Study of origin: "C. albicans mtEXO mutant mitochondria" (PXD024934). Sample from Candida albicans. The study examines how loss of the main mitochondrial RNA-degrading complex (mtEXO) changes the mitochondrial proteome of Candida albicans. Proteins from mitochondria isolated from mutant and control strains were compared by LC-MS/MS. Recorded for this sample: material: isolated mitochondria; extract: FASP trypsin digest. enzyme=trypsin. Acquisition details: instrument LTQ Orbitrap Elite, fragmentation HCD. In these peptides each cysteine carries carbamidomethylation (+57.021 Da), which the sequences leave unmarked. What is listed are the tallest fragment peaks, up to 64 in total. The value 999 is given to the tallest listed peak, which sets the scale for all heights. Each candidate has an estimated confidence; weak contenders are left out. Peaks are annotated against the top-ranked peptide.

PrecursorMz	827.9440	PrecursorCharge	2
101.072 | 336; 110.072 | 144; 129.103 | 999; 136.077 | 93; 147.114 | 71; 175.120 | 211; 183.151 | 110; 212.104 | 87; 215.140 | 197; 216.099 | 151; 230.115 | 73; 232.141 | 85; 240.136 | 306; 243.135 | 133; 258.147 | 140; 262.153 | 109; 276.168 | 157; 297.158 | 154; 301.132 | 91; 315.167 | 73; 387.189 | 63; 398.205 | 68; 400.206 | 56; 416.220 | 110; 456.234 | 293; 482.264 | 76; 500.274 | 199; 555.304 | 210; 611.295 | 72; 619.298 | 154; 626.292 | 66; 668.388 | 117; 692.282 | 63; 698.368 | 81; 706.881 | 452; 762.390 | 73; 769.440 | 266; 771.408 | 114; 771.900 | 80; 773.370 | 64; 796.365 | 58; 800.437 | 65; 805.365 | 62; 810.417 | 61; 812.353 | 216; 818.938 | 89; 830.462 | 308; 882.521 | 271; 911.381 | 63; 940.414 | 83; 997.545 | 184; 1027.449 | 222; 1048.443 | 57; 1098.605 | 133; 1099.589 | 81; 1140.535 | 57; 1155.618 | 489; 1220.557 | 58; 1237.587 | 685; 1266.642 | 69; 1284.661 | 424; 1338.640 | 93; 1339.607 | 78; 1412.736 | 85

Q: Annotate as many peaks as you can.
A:
ion	m/z
imm H	110.072
y1	175.120
a2	215.140
int. EK-H2O	240.136
b2	243.135
int. EK	258.147
y2	262.153
b7++	387.189
y4	456.234
b4-H2O	482.264
b4	500.274
y5	555.304
y6	668.388
y13-NH3++	698.368
y13++	706.881
y7	769.440
y14++	771.408
b7	773.370
precursor-H2O++	818.938
y8	882.521
y9	997.545
y10	1098.605
y11	1155.618
y12-H2O	1266.642
y12	1284.661

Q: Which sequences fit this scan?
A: IEKEGTDLTIVGHSR (prob. 99%)
Probable second peptide in the scan: VSQTPLSQGEYNSSR, 2+, precursor 826.90. Ions: b3 315.167, b4 416.220, y5 626.292, y7 812.353, y8 940.414, y9 1027.449, y10 1140.535, y11 1237.587, y12 1338.640